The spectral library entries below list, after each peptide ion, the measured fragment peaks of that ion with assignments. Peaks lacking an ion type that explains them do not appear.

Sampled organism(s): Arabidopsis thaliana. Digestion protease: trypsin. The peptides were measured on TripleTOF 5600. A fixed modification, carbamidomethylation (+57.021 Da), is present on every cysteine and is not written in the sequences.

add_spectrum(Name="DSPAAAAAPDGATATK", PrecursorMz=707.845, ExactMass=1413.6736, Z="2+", ions=[(240.133, 20, "int(PAA)"), (248.160, 8, "y(2)"), (282.108, 6, "b(3)-H2O"), (319.199, 4, "y(3)"), (341.145, 6, "int(APDG)"), (353.149, 4, "b(4)-H2O"), (371.151, 12, "b(4)"), (382.210, 9, "int(PAAAA)"), (420.242, 9, "y(4)"), (424.184, 21, "b(5)-H2O"), (442.197, 31, "b(5)"), (453.243, 8, "int(PAAAAA)"), (495.218, 17, "b(6)-H2O"), (513.230, 27, "b(6)"), (548.303, 12, "y(6)"), (556.276, 3, "a(7)"), (566.263, 13, "b(7)-H2O"), (584.268, 19, "b(7)"), (606.811, 34, "y(14)^2"), (637.294, 8, "b(8)-H2O"), (655.303, 31, "b(8)"), (663.341, 4, "y(7)"), (698.840, 3, "parent-H2O^2"), (760.382, 100, "y(8)"), (831.420, 62, "y(9)"), (902.460, 86, "y(10)"), (973.499, 72, "y(11)"), (1044.533, 24, "y(12)"), (1115.574, 12, "y(13)")])
Certainty: firm, 99%

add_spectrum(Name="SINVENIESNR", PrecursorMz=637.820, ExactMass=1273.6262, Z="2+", ions=[(173.126, 24, "a(2)"), (201.124, 7, "b(2)"), (376.195, 18, "y(3)"), (397.203, 4, "b(4)-NH3"), (505.234, 30, "y(4)"), (537.767, 15, "y(9)^2"), (543.273, 6, "b(5)"), (629.310, 7, "parent-NH3^2"), (640.285, 6, "b(6)-NH3"), (657.312, 4, "b(6)"), (715.337, 6, "y(6)-NH3"), (732.364, 46, "y(6)"), (753.375, 9, "b(7)-NH3"), (770.399, 4, "b(7)"), (843.406, 7, "y(7)-H2O"), (861.401, 100, "y(7)"), (899.450, 4, "b(8)"), (960.475, 30, "y(8)"), (1057.496, 20, "y(9)-NH3"), (1074.520, 86, "y(9)")])
Certainty: firm, 99%

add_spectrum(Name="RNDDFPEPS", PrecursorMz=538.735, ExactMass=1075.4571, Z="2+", ions=[(203.104, 32, "y(2)"), (386.179, 15, "b(3)"), (484.182, 25, "b(4)-NH3"), (501.203, 39, "b(4)"), (631.241, 6, "b(5)-NH3"), (648.268, 35, "b(5)"), (745.332, 5, "b(6)"), (846.378, 27, "a(7)"), (857.331, 6, "b(7)-NH3"), (874.363, 100, "b(7)")])
Certainty: firm, 98%

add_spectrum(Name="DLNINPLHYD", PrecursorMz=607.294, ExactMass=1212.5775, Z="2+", ions=[(201.122, 83, "a(2)"), (228.135, 25, "int(LN)"), (301.133, 39, "int(HY)"), (343.157, 15, "b(3)"), (348.203, 10, "int(PLH)"), (434.165, 56, "y(3)"), (570.289, 15, "b(5)"), (644.308, 58, "y(5)"), (758.345, 100, "y(6)"), (871.438, 25, "y(7)"), (985.477, 36, "y(8)")])
Certainty: firm, 99%